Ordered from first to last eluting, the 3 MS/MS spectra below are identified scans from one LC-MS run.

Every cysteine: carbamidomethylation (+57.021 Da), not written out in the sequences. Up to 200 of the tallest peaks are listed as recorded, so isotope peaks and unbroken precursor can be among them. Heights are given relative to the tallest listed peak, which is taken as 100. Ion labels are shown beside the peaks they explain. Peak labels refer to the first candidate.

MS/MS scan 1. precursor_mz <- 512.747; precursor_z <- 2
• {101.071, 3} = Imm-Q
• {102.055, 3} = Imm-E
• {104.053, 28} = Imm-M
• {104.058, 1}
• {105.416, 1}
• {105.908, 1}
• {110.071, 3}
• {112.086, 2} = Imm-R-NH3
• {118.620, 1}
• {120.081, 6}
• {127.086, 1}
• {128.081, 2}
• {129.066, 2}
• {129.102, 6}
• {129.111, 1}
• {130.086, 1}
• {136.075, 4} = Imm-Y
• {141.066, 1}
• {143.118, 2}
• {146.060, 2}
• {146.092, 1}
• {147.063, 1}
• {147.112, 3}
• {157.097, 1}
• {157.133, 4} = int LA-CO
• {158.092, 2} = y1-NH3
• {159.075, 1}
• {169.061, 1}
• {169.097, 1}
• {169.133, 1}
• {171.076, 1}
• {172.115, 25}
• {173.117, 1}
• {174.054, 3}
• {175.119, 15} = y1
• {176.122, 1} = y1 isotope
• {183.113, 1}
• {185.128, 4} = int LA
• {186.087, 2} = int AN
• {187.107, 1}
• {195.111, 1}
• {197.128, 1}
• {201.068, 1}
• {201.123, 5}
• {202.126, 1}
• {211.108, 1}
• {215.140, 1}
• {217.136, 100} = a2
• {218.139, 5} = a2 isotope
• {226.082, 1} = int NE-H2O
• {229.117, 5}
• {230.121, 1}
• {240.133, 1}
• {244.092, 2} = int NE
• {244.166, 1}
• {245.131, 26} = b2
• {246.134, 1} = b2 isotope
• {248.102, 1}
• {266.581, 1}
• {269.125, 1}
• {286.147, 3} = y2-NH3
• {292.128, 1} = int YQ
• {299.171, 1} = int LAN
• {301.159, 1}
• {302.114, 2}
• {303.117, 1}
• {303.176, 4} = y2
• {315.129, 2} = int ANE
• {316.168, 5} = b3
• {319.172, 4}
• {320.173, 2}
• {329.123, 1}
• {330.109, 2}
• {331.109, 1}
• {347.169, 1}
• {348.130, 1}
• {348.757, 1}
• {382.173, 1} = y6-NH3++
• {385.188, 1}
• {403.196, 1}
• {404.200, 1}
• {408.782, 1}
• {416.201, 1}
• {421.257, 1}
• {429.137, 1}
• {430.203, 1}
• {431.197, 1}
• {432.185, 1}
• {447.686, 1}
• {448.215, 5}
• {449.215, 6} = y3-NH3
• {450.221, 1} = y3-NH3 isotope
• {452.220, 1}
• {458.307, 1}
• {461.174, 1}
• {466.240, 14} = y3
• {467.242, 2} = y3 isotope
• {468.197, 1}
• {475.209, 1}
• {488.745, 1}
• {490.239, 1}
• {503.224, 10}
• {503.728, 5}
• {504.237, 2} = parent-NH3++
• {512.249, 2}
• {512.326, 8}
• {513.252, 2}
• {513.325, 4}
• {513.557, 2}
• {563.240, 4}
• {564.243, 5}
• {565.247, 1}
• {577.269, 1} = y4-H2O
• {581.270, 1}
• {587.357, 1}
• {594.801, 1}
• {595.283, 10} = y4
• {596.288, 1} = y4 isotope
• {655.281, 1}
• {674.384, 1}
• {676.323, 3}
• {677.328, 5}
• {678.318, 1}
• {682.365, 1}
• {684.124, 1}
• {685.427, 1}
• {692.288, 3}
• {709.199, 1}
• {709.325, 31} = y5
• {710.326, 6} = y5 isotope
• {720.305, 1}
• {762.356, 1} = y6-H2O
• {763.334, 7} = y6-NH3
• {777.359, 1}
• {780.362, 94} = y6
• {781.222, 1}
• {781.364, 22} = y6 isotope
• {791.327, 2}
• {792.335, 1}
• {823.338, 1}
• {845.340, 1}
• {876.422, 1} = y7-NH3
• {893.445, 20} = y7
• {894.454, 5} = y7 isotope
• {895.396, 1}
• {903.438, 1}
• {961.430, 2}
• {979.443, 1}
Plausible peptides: {"MLANEYQR": 0.99}

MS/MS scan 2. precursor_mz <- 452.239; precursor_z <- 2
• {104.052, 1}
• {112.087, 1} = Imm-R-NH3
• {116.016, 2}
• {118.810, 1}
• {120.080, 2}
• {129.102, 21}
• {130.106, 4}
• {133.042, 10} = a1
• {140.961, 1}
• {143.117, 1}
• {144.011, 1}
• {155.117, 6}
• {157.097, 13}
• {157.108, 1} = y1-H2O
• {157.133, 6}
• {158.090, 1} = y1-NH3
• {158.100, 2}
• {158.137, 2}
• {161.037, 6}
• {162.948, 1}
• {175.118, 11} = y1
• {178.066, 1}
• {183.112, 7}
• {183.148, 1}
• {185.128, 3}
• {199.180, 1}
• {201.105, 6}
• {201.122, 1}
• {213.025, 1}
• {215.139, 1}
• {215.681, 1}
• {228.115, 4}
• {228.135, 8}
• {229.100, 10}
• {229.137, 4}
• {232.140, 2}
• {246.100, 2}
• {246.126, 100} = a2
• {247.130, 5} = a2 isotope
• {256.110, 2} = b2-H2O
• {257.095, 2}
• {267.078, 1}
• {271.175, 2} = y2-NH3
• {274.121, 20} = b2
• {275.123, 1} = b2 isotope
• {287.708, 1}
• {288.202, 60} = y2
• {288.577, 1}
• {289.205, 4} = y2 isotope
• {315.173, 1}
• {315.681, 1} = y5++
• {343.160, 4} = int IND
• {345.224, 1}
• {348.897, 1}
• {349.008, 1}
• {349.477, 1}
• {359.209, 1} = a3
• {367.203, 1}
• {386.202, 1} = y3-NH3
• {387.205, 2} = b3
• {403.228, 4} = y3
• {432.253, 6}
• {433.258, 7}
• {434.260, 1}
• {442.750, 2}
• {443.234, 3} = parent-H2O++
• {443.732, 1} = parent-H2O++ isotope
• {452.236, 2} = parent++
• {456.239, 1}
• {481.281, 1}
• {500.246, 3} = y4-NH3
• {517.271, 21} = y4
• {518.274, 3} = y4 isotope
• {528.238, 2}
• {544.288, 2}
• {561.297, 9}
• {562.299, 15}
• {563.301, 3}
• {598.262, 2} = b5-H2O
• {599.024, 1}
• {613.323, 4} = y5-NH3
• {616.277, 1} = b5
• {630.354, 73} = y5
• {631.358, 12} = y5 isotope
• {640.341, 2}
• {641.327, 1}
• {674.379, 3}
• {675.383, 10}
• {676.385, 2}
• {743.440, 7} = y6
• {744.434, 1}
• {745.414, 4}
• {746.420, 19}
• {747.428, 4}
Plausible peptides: {"CIINDIR": 0.99}
Another precursor seems to contribute: GVALESLGR, charge 2, m/z 451.26; its peaks: b2 157.10, b3 228.14, y2 232.14, y3 345.22, y4 432.25, y5 561.30, y6 674.38, y7 745.41

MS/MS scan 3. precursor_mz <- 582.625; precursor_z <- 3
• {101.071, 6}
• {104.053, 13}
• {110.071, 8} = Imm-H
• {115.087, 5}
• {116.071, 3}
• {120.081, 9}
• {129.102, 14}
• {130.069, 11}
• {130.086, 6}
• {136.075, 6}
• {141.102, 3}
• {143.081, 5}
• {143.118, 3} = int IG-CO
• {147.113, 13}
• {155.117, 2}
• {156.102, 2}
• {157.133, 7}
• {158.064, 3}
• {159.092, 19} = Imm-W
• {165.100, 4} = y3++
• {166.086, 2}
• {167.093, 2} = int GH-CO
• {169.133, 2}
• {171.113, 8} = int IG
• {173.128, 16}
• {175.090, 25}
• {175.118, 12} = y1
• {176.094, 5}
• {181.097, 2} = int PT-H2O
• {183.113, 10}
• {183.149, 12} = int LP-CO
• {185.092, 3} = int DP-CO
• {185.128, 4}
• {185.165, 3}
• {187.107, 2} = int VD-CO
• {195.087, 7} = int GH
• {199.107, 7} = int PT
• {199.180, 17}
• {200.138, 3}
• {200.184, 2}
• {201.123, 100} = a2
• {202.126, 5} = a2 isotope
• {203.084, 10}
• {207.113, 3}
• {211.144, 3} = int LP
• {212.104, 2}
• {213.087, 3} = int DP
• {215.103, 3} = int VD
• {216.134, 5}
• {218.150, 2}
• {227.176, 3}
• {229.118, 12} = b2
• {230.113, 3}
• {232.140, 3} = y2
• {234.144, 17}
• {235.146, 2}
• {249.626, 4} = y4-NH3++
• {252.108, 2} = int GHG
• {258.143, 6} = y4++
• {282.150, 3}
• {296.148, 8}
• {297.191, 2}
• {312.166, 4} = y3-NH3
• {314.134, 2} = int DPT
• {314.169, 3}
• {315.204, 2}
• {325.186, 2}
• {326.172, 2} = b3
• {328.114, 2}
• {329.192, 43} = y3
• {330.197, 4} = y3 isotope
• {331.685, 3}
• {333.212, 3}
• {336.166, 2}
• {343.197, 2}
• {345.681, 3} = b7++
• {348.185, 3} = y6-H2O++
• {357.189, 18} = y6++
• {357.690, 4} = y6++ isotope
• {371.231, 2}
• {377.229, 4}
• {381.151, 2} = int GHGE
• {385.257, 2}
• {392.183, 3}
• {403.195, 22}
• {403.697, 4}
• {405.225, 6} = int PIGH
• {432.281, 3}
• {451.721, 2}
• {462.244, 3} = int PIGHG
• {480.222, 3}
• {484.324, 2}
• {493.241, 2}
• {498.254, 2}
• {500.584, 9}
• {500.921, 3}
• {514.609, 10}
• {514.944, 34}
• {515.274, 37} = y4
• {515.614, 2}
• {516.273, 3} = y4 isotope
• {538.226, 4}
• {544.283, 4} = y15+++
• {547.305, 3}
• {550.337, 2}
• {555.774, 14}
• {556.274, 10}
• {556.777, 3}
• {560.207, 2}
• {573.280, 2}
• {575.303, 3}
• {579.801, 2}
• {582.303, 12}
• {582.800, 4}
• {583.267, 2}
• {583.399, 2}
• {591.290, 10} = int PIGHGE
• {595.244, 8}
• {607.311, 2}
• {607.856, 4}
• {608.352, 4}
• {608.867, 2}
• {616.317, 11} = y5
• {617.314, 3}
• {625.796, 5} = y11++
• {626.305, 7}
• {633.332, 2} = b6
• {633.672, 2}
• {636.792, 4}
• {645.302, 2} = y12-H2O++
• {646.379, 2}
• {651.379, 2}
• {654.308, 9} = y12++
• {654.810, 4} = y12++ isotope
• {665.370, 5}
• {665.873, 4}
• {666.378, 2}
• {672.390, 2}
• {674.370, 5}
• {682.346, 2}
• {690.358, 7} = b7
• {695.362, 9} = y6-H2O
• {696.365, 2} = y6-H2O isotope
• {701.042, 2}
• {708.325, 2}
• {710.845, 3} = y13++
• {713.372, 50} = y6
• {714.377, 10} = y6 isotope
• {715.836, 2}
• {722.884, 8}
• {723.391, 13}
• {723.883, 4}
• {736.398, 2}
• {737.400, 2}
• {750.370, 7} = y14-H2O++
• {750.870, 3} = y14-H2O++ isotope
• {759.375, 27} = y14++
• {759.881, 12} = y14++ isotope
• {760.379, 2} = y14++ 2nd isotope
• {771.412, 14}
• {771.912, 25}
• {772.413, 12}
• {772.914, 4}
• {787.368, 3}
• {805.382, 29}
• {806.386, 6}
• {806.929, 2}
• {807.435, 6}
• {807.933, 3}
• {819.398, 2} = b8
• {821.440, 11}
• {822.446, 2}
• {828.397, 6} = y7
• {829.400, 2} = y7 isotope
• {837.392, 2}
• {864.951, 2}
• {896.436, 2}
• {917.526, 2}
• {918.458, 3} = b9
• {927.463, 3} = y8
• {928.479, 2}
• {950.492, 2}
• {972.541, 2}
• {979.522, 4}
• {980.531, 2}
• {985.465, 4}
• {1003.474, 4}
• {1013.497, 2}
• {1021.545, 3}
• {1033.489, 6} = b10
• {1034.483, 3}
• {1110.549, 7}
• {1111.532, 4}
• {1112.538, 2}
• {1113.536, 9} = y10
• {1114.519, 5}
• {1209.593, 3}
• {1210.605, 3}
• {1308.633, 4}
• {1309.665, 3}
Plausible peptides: {"DLPIGHGEVDPTWPGR": 0.99}
Another precursor seems to contribute: MAPDDDRLALVDVVSK, charge 3, m/z 581.97; its peaks: y1 147.11, b2 203.08, y2 234.14, y3 333.21, y4 432.28, y5 547.31, y6 646.38

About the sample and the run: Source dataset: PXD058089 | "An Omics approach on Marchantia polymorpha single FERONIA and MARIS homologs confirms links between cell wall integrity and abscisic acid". Sample from Marchantia polymorpha. Sample details: run type: fraction series; material: thallus with rhizoids; pooled conditions: Tak-1, Tak-2, Mpfer-1, Mpmri-1; extract: strong cation exchange fractionation; fraction: SCX fraction 7. Digestion was done with trypsin. The peptide ions were fragmented by HCD; the mass spectrometer was Q Exactive Plus.